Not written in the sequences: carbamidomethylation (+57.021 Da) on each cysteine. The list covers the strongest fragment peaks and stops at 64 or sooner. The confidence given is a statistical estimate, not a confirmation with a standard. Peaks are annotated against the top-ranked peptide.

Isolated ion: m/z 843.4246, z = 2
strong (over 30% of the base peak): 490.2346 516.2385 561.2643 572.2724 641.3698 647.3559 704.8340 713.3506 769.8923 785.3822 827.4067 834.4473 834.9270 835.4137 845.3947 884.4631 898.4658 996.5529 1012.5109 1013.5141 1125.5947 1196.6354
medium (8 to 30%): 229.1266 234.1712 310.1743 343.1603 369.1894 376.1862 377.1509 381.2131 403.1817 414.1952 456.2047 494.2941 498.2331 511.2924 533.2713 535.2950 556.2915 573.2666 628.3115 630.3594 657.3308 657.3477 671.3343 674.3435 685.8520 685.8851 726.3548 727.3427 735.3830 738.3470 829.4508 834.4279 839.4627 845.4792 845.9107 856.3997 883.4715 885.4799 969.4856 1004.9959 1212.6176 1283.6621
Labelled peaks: y3 +FSK (381.21), y4 +L (494.29), y5 +F (641.37), y7 +NQ (883.47), y8 +L (996.55), y9 +E (1125.59), y10 +S (1212.62), y11 +A (1283.66), y12++ +S (685.85), b4 (403.18), b5-H2O (456.20)
Likeliest peptide: SDLSASELNQFLFSK - 0.65 / SDISASELNQFLFSK - 0.30
Observed mass: 1684.835 Da
Probably mixed in: FLNNALNLNVDFYK, charge 2, m/z 842.94; its peaks: y2 (310.17), y4 (572.27), y6 (785.38), y7 (898.47), y8 (1012.51), y10 (1196.64)

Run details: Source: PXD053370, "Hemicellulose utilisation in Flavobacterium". The sample was taken from Flavobacterium sp. F52. The proteins were cleaved with trypsin. The spectra were recorded on Orbitrap Fusion.